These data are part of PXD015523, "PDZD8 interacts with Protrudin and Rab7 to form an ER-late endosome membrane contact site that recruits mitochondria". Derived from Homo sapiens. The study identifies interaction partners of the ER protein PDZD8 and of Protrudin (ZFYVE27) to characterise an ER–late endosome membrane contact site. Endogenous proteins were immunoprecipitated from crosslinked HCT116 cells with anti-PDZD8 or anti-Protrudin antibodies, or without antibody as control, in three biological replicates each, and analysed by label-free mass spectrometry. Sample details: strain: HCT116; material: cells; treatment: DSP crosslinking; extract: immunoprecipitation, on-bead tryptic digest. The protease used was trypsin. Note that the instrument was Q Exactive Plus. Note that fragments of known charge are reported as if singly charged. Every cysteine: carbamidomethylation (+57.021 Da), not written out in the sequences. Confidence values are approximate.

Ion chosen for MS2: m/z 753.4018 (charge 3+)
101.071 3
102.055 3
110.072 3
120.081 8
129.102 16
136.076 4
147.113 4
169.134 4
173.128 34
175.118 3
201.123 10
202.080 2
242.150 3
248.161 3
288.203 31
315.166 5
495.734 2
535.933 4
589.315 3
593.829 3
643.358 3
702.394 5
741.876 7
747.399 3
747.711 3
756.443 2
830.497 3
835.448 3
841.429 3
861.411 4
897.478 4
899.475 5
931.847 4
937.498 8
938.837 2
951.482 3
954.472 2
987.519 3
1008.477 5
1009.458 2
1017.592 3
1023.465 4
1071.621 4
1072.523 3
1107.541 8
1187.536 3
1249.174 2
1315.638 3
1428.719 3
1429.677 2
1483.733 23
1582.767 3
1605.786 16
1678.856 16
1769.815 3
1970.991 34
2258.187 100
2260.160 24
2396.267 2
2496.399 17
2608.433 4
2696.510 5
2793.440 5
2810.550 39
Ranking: {"REPFLLSGGDDGALKIWDLR": "almost certain, 99%"}
Calculated monoisotopic mass: 2257.1855 Da
Matched intensity: 41%
Bonds covered: 10 of 19
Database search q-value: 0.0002
Organism: Homo sapiens
Measured neutral mass: 2257.184 Da
What each peak is: {"precursor": 2258.187, "b18": 1970.991, "y2": 288.203, "immonium F": 120.081, "y5": 702.394, "internal LSGG": 315.166, "y9": 1071.621, "b16^2": 835.448, "y1": 175.118, "b13": 1315.638, "internal GAL": 242.150, "b14": 1428.719, "y6": 830.497, "precursor-18^3": 747.399, "b5": 643.358, "y4": 589.315, "b10": 1072.523, "immonium E": 102.055, "y10^2": 593.829, "b6": 756.443, "internal SGG": 202.080}